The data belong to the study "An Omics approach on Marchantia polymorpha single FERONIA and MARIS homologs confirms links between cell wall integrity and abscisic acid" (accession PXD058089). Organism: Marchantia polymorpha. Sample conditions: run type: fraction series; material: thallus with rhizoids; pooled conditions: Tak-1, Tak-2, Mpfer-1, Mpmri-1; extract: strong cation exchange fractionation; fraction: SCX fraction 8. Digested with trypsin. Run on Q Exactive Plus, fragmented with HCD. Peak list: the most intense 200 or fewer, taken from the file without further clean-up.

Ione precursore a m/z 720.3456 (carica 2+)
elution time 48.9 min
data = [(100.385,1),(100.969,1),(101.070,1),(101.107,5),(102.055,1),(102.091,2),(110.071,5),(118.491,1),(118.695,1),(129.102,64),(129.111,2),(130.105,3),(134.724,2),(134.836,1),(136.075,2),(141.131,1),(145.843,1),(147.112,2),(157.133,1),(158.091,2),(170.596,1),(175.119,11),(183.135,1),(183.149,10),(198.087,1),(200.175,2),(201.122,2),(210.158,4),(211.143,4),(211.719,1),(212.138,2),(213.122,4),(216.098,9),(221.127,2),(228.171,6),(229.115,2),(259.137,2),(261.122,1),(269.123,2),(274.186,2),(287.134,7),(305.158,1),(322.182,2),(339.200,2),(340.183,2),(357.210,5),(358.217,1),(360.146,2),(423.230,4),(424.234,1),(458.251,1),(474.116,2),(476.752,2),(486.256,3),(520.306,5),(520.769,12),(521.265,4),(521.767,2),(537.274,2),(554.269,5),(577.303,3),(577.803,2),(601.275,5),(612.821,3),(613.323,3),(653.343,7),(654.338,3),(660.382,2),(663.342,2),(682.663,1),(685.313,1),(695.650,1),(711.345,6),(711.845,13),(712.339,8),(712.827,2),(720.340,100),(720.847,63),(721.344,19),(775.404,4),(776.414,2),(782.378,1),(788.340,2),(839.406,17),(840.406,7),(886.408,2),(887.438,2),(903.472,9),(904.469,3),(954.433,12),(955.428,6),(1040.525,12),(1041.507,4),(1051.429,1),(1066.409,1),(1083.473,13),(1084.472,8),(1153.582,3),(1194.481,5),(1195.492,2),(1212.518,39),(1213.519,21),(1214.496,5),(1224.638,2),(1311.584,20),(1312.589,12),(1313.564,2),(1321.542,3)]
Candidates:
1. KVEEDGEVMTFR (confidence 0.99)
Modified residues: none | Formula: C61H98N16O22S | Theoretical neutral mass: 1438.6762 Da | Mass error: +0.3 ppm | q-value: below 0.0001 | Neutral mass: 1438.677 Da | Residues whose order the peaks leave open: none
Matched peaks: 101.11 (a1); 102.06 (imm(E)); 129.11 (imm(R)); 158.09 (y1-17); 175.12 (y1); 200.18 (a2); 201.12 (internal-VE-28); 210.16 (b2-18); 211.14 (b2-17); 228.17 (b2); 229.12 (internal-VE); 305.16 (y2-17); 322.18 (y2); 339.20 (b3-18); 340.18 (b3-17); 357.21 (b3); 423.23 (y3); 424.23 (y3 13C); 486.26 (b4); 554.27 (y4); 601.28 (b5); 653.34 (y5); 711.35 (parent-18(2+)); 711.85 (parent-17(2+)); 720.34 (parent(2+)); 720.85 (parent(2+) 13C); 721.34 (parent(2+) 13C2); 782.38 (y6); 839.41 (y7); 840.41 (y7 13C); 886.41 (b8); 954.43 (y8); 955.43 (y8 13C); 1083.47 (y9); 1084.47 (y9 13C); 1212.52 (y10); 1213.52 (y10 13C); 1311.58 (y11); 1312.59 (y11 13C)
Probably mixed in: NTALHQDC[Carbamidomethyl]LLVR, 2+, precursor 720.37. Ions: 216.10 (b2); 274.19 (y2); 287.13 (b3); 537.27 (b5); 660.38 (y5); 903.47 (y7); 1040.53 (y8)